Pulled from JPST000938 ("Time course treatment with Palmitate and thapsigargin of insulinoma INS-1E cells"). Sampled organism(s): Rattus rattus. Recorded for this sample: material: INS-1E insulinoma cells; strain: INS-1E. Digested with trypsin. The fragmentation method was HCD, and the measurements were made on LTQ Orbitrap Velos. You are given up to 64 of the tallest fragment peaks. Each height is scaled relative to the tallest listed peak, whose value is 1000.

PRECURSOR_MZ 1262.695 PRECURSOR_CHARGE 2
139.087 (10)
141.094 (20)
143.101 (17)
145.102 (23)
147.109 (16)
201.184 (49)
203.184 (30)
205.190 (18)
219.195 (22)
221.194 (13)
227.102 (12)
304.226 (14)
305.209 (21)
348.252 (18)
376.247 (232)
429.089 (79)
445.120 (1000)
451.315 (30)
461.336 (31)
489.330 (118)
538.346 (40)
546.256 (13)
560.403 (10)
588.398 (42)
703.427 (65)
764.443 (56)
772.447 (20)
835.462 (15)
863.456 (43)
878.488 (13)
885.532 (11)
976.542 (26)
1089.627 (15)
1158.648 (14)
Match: [iTRAQ8plex]-AIVDC[Carbamidomethyl]IISIVEENPESK[iTRAQ8plex]
Probability: 99%
Alternatives: none close
Bond coverage: 11 of 16; Source protein: Coatomer subunit gamma-2 (Copg2, D4ABY2)
Assigned peaks: b1 (376.247), b2 (489.330), b4 (703.427), y4 (764.443), b5 (863.456), b3 (588.398), y2 (538.346), a2 (461.336), y1 (451.315), b6 (976.542), tag ion (305.209), a1 (348.252), b7 (1089.627), a5 (835.462), b8-H2O (1158.648), y5 (878.488), a3 (560.403)